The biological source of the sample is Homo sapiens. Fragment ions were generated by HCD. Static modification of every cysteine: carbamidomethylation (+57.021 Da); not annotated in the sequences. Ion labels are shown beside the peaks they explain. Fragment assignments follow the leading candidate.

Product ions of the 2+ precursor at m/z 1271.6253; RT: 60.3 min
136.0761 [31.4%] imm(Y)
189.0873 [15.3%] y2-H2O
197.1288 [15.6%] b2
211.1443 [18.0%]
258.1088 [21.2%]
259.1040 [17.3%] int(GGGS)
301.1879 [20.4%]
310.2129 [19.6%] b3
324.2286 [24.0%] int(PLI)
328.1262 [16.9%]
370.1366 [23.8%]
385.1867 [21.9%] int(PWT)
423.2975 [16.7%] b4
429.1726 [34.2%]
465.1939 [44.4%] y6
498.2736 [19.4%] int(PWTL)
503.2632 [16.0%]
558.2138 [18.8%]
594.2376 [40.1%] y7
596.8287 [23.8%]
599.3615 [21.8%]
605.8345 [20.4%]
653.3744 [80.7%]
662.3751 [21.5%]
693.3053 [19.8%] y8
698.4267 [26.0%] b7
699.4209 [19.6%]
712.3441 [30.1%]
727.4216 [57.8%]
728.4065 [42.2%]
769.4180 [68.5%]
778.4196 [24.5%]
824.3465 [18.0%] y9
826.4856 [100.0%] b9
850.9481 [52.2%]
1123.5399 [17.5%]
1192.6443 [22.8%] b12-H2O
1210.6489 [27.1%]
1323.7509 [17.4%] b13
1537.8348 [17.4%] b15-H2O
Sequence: VPLIGFAGAPWTLMTYMVEGGGSST
Est. probability: 90%
Monoisotopic mass: 2541.2284 Da
Precursor mass error: +3.0 ppm
Explained intensity: 42%
Protein: Uroporphyrinogen decarboxylase (UROD, P06132)
Location: 149-173